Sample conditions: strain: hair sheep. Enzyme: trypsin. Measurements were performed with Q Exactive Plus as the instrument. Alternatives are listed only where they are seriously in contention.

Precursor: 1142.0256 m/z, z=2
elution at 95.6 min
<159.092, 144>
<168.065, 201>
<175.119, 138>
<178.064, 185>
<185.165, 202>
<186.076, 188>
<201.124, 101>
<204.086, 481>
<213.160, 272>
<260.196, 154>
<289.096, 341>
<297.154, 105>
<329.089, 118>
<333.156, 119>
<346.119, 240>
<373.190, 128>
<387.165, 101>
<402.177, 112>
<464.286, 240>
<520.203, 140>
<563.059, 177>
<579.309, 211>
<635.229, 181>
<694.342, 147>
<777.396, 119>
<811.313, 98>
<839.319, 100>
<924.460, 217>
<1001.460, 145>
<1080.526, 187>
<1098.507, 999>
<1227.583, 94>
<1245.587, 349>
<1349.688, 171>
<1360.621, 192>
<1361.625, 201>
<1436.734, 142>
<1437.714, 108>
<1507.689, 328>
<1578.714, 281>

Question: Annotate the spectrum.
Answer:
y2: 260.20
y4: 464.29
y5: 579.31
y6: 694.34
y9: 1001.46
y10: 1098.51
y11: 1245.59
y12: 1360.62
y13: 1507.69
y14: 1578.71
b2: 213.16
b3: 373.19
y11-H2O: 1227.58
a2: 185.17
int(C[Carbamidomethyl]Q): 289.10
int(QGF): 333.16
int(C[Carbamidomethyl]QG): 346.12
int(PGSYD): 520.20
int(PGSYDD): 635.23
y12 iso1: 1361.63

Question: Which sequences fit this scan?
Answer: VLC[Carbamidomethyl]QGFAFDFPGSYDDGFLK 0.99

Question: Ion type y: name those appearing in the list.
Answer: y2, y4, y5, y6, y9, y10, y11, y12, y13 and y14.

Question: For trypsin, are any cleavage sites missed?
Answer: Missed sites: 0.

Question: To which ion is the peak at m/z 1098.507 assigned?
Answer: m/z 1098.507 is labelled y10, which refers to the last 10 residues (PGSYDDGFLK), charge 1+.